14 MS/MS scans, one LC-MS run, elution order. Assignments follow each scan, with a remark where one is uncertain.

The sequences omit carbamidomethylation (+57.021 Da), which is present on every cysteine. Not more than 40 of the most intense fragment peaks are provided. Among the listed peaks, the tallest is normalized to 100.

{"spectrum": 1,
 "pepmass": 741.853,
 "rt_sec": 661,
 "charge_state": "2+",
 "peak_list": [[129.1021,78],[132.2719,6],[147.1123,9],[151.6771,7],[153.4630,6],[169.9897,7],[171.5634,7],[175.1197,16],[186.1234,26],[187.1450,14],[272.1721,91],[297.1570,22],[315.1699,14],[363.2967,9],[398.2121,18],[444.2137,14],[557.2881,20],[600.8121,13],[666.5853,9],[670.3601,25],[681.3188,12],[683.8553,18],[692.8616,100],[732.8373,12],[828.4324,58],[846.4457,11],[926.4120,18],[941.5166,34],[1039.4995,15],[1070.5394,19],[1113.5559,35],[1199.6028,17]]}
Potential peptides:
1. GKEELSASGKGS(+79.97)PR [0.99]
Elemental formula: C57H100N19O25P; Protein: Apoptosis-inducing factor 3 (Aifm3, Q3TY86); Neutral mass: 1481.691 Da; Order not shown by the fragments: G1-K2, S6-S8, G9-S12
Annotation: y1 = 175.1197, b2 = 186.1234, y2 = 272.1721, b3-18 = 297.1570, b3 = 315.1699, y4-98 = 398.2121, b4 = 444.2137, b5 = 557.2881, y7-98 = 670.3601, y6 = 681.3188, parent-98(2+) = 692.8616, parent-18(2+) = 732.8373, y9-98 = 828.4324, y9 = 926.4120, y10-98 = 941.5166, y10 = 1039.4995, y11-98 = 1070.5394, b12-98 = 1113.5559, y12-98 = 1199.6028

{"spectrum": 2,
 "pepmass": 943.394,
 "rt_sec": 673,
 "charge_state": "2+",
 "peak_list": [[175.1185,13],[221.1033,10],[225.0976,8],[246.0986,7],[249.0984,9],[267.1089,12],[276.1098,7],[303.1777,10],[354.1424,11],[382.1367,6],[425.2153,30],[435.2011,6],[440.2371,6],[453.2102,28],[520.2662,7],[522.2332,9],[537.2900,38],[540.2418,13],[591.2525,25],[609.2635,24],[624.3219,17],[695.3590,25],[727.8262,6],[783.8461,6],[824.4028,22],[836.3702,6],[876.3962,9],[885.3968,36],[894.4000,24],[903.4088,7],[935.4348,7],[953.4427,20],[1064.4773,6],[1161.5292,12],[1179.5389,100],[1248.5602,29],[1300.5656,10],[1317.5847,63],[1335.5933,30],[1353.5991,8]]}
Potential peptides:
1. VSEHSS(+79.97)PEEEASPHQR [0.99]
Elemental formula: C73H113N24O33P; Protein: Protein phosphatase 1 regulatory subunit 1B (Ppp1r1b, Q60829); Neutral mass: 1884.773 Da; Order not shown by the fragments: V1-H4, P7-E8
Annotation: y1 = 175.1185, HS internal = 225.0976, EH-18 internal = 249.0984, EH internal = 267.1089, y2 = 303.1777, SEH internal = 354.1424, a4 = 425.2153, b4-18 = 435.2011, y3 = 440.2371, b4 = 453.2102, y4-17 = 520.2662, b5-18 = 522.2332, y4 = 537.2900, b5 = 540.2418, b6-98 = 609.2635, y5 = 624.3219, y6 = 695.3590, y7 = 824.4028, parent-98(2+) = 894.4000, y8-18 = 935.4348, y8 = 953.4427, y9-18 = 1064.4773, y10-18 = 1161.5292, y10 = 1179.5389, y11-98 = 1248.5602, y12-98 = 1335.5933

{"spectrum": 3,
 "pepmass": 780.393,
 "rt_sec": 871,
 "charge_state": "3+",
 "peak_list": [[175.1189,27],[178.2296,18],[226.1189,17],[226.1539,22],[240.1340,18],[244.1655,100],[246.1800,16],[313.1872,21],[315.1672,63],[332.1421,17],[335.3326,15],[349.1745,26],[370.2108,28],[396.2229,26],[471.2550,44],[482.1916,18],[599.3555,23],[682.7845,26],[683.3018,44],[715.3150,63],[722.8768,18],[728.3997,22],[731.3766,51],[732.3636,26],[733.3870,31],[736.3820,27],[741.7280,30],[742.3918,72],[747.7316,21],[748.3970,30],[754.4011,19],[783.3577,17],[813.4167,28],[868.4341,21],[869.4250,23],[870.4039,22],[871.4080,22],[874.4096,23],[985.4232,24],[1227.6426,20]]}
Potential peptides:
1. KADGVKPQTNSTKNSSAITS(+79.97)PK [0.80]
Neutral mass: 2338.157 Da
Annotation: y2-18 = 226.1539, y2 = 244.1655, y3-98 = 313.1872, b3 = 315.1672, b5 = 471.2550, b6 = 599.3555, parent-98(3+) = 747.7316, y7 = 783.3577, b16-18(2+) = 813.4167, y8 = 870.4039, y8 M+1 = 871.4080, b12 = 1227.6426

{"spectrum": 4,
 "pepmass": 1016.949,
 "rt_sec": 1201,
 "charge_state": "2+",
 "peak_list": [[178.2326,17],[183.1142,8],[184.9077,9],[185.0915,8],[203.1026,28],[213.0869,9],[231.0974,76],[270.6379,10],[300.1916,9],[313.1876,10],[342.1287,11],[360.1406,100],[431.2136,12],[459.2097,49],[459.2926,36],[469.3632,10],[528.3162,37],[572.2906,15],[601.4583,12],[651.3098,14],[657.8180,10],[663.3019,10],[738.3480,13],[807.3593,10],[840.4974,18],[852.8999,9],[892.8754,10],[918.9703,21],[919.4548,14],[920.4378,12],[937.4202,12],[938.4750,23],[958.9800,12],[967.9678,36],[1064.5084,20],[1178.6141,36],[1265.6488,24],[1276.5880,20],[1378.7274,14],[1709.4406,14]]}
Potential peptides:
1. TEEVLSPDGS(+79.97)PSKS(+79.97)PSKK [0.95]
Elemental formula: C79H135N21O37P2; Protein: Gamma-adducin (Add3, Q9QYB5); Neutral mass: 2031.883 Da; Order not shown by the fragments: T1-E2, S6-S10, P11-S14, P15-K18
Annotation: SP internal = 185.0915, a2 = 203.1026, b2-18 = 213.0869, b2 = 231.0974, VLS internal = 300.1916, PSK internal = 313.1876, b3-18 = 342.1287, b3 = 360.1406, a4 = 431.2136, b4 = 459.2097, y4 = 459.2926, y5-98 = 528.3162, b5 = 572.2906, y8-98 = 840.4974, y8 = 938.4750, parent-98(2+) = 967.9678, y10-98 = 1064.5084, y12-98 = 1276.5880

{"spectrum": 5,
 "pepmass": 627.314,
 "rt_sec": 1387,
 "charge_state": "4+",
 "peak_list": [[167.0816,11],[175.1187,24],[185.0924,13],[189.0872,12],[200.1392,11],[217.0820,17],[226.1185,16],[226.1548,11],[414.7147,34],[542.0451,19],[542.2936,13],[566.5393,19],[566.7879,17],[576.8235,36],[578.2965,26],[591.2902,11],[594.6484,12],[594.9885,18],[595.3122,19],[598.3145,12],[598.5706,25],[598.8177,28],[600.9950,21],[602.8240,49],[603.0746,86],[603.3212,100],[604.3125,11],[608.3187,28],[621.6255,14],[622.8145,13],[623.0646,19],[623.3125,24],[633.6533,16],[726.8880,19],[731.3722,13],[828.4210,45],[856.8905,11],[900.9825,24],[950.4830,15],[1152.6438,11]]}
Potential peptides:
1. KDHNIPQES(+79.97)PKPVKPQGELER [0.90]
Elemental formula: C105H173N32O37P; Protein: Myosin-10 (Myh10, Q5SV64); Neutral mass: 2505.227 Da; Order not shown by the fragments: K1-D2, H3-I5, P6-K11, P12-K14, Q16-E20
Annotation: y1 = 175.1187, b2-18 = 226.1185, PK internal = 226.1548, y7(2+) = 414.7147, y19(4+) = 566.5393, y19(4+) M+1 = 566.7879, y10(2+) = 576.8235, b5-17 = 591.2902, parent-98(4+) = 602.8240, parent-98(4+) M+1 = 603.0746, parent-98(4+) M+2 = 603.3212, b5 = 608.3187, parent-18(4+) = 622.8145, parent-17(4+) = 623.0646, parent-17(4+) M+1 = 623.3125, y16(3+) = 633.6533, b13-98(2+) = 726.8880, y6 = 731.3722, y7 = 828.4210, y16-98(2+) = 900.9825, y10 = 1152.6438

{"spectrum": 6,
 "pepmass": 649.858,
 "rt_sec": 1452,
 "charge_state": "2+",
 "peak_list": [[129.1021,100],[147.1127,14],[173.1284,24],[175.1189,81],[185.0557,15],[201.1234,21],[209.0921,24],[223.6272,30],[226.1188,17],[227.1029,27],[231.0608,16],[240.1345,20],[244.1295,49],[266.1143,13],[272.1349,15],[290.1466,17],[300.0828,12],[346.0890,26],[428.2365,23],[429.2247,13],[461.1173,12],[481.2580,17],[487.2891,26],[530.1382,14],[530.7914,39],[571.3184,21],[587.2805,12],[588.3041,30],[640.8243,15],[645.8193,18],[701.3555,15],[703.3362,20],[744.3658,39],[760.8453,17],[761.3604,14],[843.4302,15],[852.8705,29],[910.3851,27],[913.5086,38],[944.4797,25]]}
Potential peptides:
1. GTVQGQLQGPVSK [0.90]
Elemental formula: C55H95N17O19; Protein: Acylphosphatase-1 (Acyp1, P56376); Neutral mass: 1297.701 Da; Order not shown by the fragments: G1-Q4, G5-Q8, G9-S12
Annotation: y1-18 = 129.1021, y1 = 147.1127, b3-18 = 240.1345, y5 = 487.2891, y9 = 913.5086

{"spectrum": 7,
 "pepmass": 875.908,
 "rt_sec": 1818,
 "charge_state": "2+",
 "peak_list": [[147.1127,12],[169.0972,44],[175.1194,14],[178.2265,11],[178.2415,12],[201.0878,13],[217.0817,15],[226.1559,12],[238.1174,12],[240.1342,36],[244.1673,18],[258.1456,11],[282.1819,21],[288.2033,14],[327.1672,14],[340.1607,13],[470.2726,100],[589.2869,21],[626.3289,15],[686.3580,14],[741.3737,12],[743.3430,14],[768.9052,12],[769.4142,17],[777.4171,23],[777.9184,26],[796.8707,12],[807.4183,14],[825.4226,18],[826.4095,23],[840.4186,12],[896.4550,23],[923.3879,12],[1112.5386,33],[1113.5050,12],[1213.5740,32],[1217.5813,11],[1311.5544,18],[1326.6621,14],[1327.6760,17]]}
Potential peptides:
1. GTPALTSEAAQSS(+79.97)PPTR [0.85]
2. GTPALTSEAAQS(+79.97)SPPTR [0.10]
The doubt is over which residue is modified.
Elemental formula: C69H116N21O30P; Protein: Ras-associating and dilute domain-containing protein (Radil, Q69Z89); Neutral mass: 1749.801 Da; Order not shown by the fragments: G1-T2, P3-A4, T6-S13, P14-T16
Annotation (first sequence): PA internal = 169.0972, y1 = 175.1194, EA internal = 201.0878, SE internal = 217.0817, b3-18 = 238.1174, PAL internal = 282.1819, b4 = 327.1672, y4 = 470.2726, y6-98 = 626.3289, y15(2+) = 796.8707, y8-98 = 825.4226, y9-98 = 896.4550, y11-98 = 1112.5386, y12-98 = 1213.5740, y12 = 1311.5544, y13-98 = 1326.6621, y13-98 M+1 = 1327.6760

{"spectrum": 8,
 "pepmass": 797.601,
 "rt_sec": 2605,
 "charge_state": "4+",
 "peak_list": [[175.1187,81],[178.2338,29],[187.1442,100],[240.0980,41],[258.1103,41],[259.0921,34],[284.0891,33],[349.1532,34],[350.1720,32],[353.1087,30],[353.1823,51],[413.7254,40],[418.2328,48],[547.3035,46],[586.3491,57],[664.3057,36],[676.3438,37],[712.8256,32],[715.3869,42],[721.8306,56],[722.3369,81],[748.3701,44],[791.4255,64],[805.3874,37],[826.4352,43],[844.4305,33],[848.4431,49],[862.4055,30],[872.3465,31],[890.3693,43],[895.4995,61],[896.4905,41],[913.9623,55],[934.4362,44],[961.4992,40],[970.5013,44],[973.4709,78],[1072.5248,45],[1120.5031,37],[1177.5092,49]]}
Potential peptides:
1. LMKPPS(+79.97)PEHQSPDTQQEGGEEEEAMVAR [0.55]
2. LMKPPSPEHQS(+79.97)PDTQQEGGEEEEAMVAR [0.30]
3. LMKPPSPEHQSPDT(+79.97)QQEGGEEEEAMVAR [0.05]
The doubt is over which residue is modified.
Protein: ATPase MORC2A (Morc2a, Q69ZX6); Neutral mass: 3186.375 Da
Annotation (first sequence): y1 = 175.1187, y5 = 547.3035, y6 = 676.3438, y7 = 805.3874, y8 = 934.4362, y10 = 1120.5031, y11 = 1177.5092

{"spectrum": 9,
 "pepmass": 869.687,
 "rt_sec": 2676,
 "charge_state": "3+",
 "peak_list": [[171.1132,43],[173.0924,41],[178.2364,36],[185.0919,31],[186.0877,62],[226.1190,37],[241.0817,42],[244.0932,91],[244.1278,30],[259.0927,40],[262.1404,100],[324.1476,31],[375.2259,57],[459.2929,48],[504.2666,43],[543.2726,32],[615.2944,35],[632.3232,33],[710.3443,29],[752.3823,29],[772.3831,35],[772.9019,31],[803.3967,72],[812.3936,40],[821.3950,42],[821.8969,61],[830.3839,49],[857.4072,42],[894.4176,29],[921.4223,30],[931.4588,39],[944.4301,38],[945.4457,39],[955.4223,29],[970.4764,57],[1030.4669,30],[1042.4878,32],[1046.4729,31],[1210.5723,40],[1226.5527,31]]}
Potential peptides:
1. GDAAGDKLELSEDS(+79.97)PNS(+79.97)EQELDK [0.65]
2. GDAAGDKLELS(+79.97)EDSPNS(+79.97)EQELDK [0.15]
3. GDAAGDKLELS(+79.97)EDS(+79.97)PNSEQELDK [0.10]
The doubt is over which residue is modified.
Neutral mass: 2606.039 Da
Annotation (first sequence): b3 = 244.0932, y2-18 = 244.1278, y2 = 262.1404, y3 = 375.2259, y4 = 504.2666, y5-17 = 615.2944, y5 = 632.3232, b8-18 = 710.3443, y7-98 = 830.3839, b9 = 857.4072, y8-98 = 944.4301, b10 = 970.4764

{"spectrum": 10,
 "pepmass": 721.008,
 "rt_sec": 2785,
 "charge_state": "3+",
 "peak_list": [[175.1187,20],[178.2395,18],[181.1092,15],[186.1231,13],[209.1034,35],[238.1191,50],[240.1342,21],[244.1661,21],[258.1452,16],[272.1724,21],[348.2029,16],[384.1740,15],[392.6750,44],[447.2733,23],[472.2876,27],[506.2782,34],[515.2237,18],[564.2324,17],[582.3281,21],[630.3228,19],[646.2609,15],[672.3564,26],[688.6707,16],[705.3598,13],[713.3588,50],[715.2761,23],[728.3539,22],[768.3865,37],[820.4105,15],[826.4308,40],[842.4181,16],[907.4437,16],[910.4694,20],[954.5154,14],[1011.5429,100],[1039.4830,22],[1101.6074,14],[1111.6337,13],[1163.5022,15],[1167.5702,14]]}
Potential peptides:
1. SSS(+79.97)PAELELKDDLQQAHGR [0.45]
2. S(+79.97)SSPAELELKDDLQQAHGR [0.30]
3. SS(+79.97)SPAELELKDDLQQAHGR [0.15]
The doubt is over which residue is modified.
Protein: Ral GTPase-activating protein subunit alpha-2 (Ralgapa2, A3KGS3); Neutral mass: 2160.002 Da
Annotation (first sequence): y1 = 175.1187, y12(2+) = 705.3598, y14(2+) = 826.4308, y8-17 = 907.4437, y16(2+) = 910.4694, y9 = 1039.4830, y10 = 1167.5702

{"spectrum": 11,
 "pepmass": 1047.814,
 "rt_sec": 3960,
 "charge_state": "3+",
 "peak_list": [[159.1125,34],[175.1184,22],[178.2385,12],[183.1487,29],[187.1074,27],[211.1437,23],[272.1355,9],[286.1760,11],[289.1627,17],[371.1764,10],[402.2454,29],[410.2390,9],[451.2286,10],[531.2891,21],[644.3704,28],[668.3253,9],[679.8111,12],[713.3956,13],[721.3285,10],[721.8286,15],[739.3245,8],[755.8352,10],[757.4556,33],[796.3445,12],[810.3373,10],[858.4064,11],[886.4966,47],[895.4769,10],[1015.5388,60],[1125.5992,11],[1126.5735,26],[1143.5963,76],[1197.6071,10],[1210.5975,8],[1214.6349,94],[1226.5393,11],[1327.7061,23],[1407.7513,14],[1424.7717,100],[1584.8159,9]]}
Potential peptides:
1. SVVNS(+79.97)PHHSTQSDTCPLAQEEILEINR [0.45]
2. SVVNSPHHS(+79.97)TQSDTCPLAQEEILEINR [0.20]
3. SVVNSPHHSTQS(+79.97)DTCPLAQEEILEINR [0.20]
4. SVVNSPHHST(+79.97)QSDTCPLAQEEILEINR [0.10]
The doubt is over which residue is modified.
Protein: Voltage-gated potassium channel KCNC1 (Kcnc1, P15388); Neutral mass: 3140.420 Da
Annotation (first sequence): a2 = 159.1125, y1 = 175.1184, PL-28 internal = 183.1487, b2 = 187.1074, PL internal = 211.1437, y2-17 = 272.1355, b3 = 286.1760, y2 = 289.1627, CPL internal = 371.1764, y3 = 402.2454, PLAQ internal = 410.2390, y4 = 531.2891, y5 = 644.3704, PLAQEE internal = 668.3253, b13-98(2+) = 679.8111, y6 = 757.4556, y7 = 886.4966, y8 = 1015.5388, y9-17 = 1126.5735, y9 = 1143.5963, y10-17 = 1197.6071, y10 = 1214.6349, y12-17 = 1407.7513, y12 = 1424.7717, y13 = 1584.8159

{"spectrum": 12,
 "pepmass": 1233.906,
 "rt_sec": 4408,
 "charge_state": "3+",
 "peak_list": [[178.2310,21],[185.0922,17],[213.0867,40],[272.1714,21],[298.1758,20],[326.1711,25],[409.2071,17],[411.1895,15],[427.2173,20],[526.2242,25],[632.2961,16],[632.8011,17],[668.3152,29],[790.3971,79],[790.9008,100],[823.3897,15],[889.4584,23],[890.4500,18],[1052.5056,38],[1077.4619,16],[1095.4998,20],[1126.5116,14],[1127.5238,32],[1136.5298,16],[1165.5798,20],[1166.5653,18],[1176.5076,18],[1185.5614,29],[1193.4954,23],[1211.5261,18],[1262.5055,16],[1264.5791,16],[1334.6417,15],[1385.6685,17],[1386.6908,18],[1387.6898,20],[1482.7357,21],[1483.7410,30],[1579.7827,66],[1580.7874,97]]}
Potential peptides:
1. SPSANS(+79.97)PQSSAVSPTPDITSEPPGYIYSSNFHAVK [0.55]
2. S(+79.97)PSANSPQSSAVSPTPDITSEPPGYIYSSNFHAVK [0.10]
3. SPS(+79.97)ANSPQSSAVSPTPDITSEPPGYIYSSNFHAVK [0.10]
4. SPSANSPQSS(+79.97)AVSPTPDITSEPPGYIYSSNFHAVK [0.05]
The doubt is over which residue is modified.
Neutral mass: 3698.696 Da
Annotation (first sequence): b2 = 185.0922, PDI internal = 326.1711, PTPD internal = 411.1895, TPDI internal = 427.2173, b6-98 = 526.2242, y14(2+) = 790.3971, y14(2+) M+1 = 790.9008, y8 = 889.4584, y9 = 1052.5056, b12-98 = 1095.4998, y10 = 1165.5798, b12 = 1193.4954, b13-18 = 1262.5055, y12 = 1385.6685, y13 = 1482.7357, y13 M+1 = 1483.7410, y14 = 1579.7827, y14 M+1 = 1580.7874

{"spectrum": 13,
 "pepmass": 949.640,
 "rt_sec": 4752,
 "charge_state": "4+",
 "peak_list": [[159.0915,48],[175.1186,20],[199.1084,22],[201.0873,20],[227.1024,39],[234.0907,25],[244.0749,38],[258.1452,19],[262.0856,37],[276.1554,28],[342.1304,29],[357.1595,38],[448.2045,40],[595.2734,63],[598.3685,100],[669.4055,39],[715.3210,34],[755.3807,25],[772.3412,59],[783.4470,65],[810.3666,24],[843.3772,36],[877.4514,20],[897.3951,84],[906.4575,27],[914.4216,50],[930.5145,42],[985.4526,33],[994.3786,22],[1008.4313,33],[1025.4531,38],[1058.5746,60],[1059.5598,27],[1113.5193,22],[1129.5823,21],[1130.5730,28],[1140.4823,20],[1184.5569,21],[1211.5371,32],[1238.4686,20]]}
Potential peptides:
1. CTIAGVAYGHVPEPEDYGCS(+79.97)PDEWQSSQFGDEK [0.55]
2. CTIAGVAY(+79.97)GHVPEPEDYGCSPDEWQSSQFGDEK [0.20]
3. CTIAGVAYGHVPEPEDY(+79.97)GCSPDEWQSSQFGDEK [0.10]
The doubt is over which residue is modified.
Protein: Phospholipid-transporting ATPase IA (Atp8a1, P70704); Neutral mass: 3794.531 Da
Annotation (first sequence): imm. W = 159.0915, a2 = 234.0907, b2-18 = 244.0749, y2-18 = 258.1452, b2 = 262.0856, y2 = 276.1554, PED internal = 342.1304, b3-18 = 357.1595, y4 = 448.2045, y5 = 595.2734, y7 = 810.3666, y8 = 897.3951, y9-17 = 1008.4313, y9 = 1025.4531, y10 = 1211.5371

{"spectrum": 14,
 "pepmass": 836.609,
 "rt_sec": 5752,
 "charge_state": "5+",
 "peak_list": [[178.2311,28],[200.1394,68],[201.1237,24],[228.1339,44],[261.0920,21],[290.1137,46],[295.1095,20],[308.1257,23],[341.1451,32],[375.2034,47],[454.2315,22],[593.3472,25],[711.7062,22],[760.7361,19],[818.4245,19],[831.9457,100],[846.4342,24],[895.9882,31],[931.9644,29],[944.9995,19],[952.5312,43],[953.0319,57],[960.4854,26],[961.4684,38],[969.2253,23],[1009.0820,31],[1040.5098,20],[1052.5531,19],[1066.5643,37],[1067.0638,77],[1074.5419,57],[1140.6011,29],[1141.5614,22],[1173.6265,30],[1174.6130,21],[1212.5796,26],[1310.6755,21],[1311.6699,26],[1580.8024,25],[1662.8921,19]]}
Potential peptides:
1. GSYMEVEDNRS(+79.97)QVETEDLILKPGVVHVIDIDRGEEK [0.50]
2. GSYMEVEDNRSQVET(+79.97)EDLILKPGVVHVIDIDRGEEK [0.30]
3. GS(+79.97)YMEVEDNRSQVETEDLILKPGVVHVIDIDRGEEK [0.10]
The doubt is over which residue is modified.
Protein: Aquaporin-4 (Aqp4, P55088); Neutral mass: 4178.009 Da
Annotation (first sequence): b3-18 = 290.1137, b3 = 308.1257, y15(2+) = 831.9457, y7 = 846.4342, y16(2+) = 895.9882, y17(2+) = 952.5312, y17(2+) M+1 = 953.0319, y8 = 961.4684, y18(2+) = 1009.0820, y9 = 1074.5419, y10 = 1173.6265, y11 = 1310.6755, y11 M+1 = 1311.6699, y15 = 1662.8921

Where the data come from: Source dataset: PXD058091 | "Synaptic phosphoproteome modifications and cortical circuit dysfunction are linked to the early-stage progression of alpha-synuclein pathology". The sample was prepared from Mus musculus. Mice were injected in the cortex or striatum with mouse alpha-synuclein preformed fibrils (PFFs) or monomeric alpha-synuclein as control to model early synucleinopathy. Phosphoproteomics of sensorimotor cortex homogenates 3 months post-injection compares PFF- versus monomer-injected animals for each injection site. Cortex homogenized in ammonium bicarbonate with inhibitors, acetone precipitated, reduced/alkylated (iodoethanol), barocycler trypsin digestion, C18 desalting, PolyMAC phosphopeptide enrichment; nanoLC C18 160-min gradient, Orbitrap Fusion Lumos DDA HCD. Recorded for this sample: strain: C57; material: sensorimotor cortex homogenate; treatment: monomeric alpha-synuclein (control); time: 3 months post-injection; extract: phosphopeptide enrichment (PolyMAC). For digestion, trypsin was used. Fragmentation: HCD; instrument: Orbitrap Fusion Lumos.